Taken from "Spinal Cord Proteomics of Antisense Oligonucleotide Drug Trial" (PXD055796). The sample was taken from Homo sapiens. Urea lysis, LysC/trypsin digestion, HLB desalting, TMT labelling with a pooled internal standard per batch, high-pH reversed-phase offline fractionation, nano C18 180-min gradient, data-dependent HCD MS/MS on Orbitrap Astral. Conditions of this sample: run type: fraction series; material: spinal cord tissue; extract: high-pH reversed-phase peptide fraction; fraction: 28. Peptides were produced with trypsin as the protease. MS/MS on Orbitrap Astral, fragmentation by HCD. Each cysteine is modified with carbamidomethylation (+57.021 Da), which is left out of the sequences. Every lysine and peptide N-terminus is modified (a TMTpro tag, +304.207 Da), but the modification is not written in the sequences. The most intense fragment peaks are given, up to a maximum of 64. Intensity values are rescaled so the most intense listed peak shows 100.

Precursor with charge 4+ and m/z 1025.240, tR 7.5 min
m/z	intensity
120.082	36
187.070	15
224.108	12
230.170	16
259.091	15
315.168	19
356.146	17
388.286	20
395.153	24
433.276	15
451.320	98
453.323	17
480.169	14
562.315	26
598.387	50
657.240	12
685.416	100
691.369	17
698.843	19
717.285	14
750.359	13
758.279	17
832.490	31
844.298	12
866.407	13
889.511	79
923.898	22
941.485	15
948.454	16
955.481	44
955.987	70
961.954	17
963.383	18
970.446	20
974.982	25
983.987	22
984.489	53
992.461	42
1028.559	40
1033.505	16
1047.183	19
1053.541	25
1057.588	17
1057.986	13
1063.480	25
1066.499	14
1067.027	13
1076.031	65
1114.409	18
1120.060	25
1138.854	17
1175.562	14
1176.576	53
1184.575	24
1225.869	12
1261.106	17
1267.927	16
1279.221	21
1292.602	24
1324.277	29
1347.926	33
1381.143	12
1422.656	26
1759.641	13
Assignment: QEEEQDLDGEKGPSSEGPEEEDGEGFSFK
Posterior probability: 99%
Lower-ranked matches: n/a
PTMs: only the fixed ones | Formula: C156[13C]21H268N36[15N]6O68 | Calculated mass: 4096.9331 Da | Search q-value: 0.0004 | Taxon: Homo sapiens | Precursor neutral mass: 4096.931 Da
Peak assignments:
m/z 120.082: Imm-F
m/z 187.070: internal GE
m/z 259.091: internal EE
m/z 356.146: internal PEE
m/z 433.276: b1
m/z 451.320: y1
m/z 562.315: b2
m/z 598.387: y2
m/z 685.416: y3
m/z 691.369: b3
m/z 832.490: y4
m/z 866.407: y13++
m/z 889.511: y5
m/z 948.454: b5
m/z 955.481: b11++
m/z 955.987: b11++ isotope
m/z 974.982: b12-H2O++
m/z 983.987: b12++
m/z 1057.986: y17-NH3++
m/z 1063.480: b6
m/z 1066.499: y17++
m/z 1067.027: b14-H2O++
m/z 1076.031: b14++
m/z 1175.562: b16-NH3++
m/z 1176.576: b7
m/z 1261.106: b18++
m/z 1381.143: b20-H2O++